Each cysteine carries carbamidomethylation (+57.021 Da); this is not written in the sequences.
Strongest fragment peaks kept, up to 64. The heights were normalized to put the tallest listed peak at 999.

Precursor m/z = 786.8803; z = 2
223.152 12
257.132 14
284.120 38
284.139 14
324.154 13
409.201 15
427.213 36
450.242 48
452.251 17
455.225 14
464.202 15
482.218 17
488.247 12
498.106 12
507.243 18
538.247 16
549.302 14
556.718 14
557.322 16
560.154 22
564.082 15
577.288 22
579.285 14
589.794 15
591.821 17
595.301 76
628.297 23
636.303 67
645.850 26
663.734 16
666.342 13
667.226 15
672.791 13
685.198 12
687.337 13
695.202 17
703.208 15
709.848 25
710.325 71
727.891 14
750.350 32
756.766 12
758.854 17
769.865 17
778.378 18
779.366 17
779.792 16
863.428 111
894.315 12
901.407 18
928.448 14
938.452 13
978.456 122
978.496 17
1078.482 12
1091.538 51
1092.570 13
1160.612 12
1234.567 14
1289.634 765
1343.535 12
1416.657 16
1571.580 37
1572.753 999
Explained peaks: 450.24: y3 +QFR, 579.29: y4 +E, 636.30: y5 +G, 750.35: y6 +N, 863.43: y7 +L, 978.46: y8 +D, 1091.54: y9 +L, 1289.63: y11 +PT, 709.85: y12^2 +E, 284.12: b3 +GPE, 482.22: b5 +PT, 595.30: b6 +L, 710.33: b7 +D, 464.20: b5-H2O, 577.29: b6-H2O, 1234.57: b12-NH3, 778.38: prec-NH3^2, 1572.75: prec, 324.15: internal-PEP, 427.21: internal-PTLD
Rank 1: GPEPTLDLNGEQFR
How sure: 99%
Monoisotopic mass: 1571.7580 Da; Precursor error: -7.6 ppm; Bond coverage: 9 of 13; Source protein: TACC3 protein (TACC3, A6QL93); Position in protein: 455-468; Species: Bos taurus; Observed mass: 1571.746 Da; Order taken from the database: G1-P2, P4-T5, Q12-R14

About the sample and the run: Sample source (organism): Bos taurus. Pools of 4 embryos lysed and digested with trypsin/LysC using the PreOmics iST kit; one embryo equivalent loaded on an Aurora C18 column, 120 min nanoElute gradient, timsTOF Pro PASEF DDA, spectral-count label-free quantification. Sample details: material: pool of 4 embryos; time: 4-6 cell stage. The digestion used trypsin. Source instrument: timsTOF.